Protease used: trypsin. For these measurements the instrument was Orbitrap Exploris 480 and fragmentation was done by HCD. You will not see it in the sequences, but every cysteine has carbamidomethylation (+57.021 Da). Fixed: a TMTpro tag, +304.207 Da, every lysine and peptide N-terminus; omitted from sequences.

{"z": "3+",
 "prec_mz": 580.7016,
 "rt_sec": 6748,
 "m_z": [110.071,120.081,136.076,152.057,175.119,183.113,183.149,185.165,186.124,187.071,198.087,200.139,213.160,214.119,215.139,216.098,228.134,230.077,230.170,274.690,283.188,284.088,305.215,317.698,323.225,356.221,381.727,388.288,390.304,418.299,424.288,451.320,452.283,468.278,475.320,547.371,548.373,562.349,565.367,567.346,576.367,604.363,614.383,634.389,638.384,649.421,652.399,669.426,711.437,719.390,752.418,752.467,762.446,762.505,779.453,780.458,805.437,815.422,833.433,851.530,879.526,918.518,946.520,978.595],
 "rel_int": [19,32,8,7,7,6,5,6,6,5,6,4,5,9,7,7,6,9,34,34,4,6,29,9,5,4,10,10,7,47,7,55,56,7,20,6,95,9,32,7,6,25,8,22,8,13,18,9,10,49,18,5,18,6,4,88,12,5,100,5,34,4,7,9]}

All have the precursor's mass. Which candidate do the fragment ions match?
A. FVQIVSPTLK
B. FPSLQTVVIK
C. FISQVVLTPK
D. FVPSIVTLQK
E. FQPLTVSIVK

C.

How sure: 0.99
Fragment assignments: [(451.320, "y1"), (548.373, "y2"), (274.690, "y2++"), (649.421, "y3"), (762.505, "y4"), (452.283, "b1"), (565.367, "b2"), (652.399, "b3"), (780.458, "b4"), (879.526, "b5"), (978.595, "b6"), (634.389, "b3-H2O"), (762.446, "b4-H2O"), (424.288, "a1"), (752.467, "a4"), (851.530, "a5"), (185.165, "int(VL-CO)"), (198.087, "int(SQ-H2O)"), (200.139, "int(QV-CO)"), (213.160, "int(VL)"), (215.139, "int(LT)"), (216.098, "int(SQ)"), (228.134, "int(QV)"), (120.081, "imm(F)"), (305.215, "tag ion")]